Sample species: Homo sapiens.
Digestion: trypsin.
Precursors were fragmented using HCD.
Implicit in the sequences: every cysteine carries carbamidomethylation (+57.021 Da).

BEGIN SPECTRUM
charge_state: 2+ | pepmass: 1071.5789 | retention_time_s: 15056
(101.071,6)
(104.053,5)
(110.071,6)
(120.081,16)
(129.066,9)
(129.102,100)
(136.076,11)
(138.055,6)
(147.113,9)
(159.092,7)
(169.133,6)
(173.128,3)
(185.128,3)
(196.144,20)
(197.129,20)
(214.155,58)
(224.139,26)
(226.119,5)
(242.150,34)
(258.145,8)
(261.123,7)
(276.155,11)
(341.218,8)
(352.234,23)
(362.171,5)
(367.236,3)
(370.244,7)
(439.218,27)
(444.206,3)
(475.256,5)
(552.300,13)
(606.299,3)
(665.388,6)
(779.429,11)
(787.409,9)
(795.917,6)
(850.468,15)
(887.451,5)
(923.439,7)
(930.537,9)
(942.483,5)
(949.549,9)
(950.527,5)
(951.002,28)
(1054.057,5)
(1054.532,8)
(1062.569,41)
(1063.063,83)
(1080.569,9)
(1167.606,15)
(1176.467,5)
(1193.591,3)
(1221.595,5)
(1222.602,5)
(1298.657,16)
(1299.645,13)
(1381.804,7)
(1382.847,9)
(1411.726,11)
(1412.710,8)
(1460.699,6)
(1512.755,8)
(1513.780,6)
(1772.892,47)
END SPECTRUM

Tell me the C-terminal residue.
Lysine, symbol K.

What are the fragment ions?
101.071 a1 | 104.053 immonium M | 129.102 y1-18 | 136.076 immonium Y | 147.113 y1 | 214.155 a2 | 224.139 b2-18 | 242.150 b2 | 258.145 y2-18 | 261.123 int PY | 276.155 y2 | 341.218 int NLL | 352.234 b3-18 | 362.171 int PYT | 370.244 b3 | 439.218 y3 | 475.256 int PYTL | 552.300 y4 | 606.299 int PYTLM | 665.388 y5 | 779.429 y6 | 787.409 b14-17(2+) | 795.917 b14(2+) | 850.468 y7 | 942.483 y16-17(2+) | 949.549 y8 | 951.002 y16(2+) | 1062.569 b9 | 1063.063 precursor-17(2+) | 1080.569 y9 | 1167.606 y10 | 1193.591 b10 | 1298.657 y11 | 1411.726 y12 | 1512.755 y13 | 1772.892 y15

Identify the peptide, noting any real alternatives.
QIKPYTLMSMVANLLYEK 90%

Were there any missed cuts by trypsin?
None present.

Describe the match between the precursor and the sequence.
Theoretical m/z 1071.5705; mass error +7.8 ppm.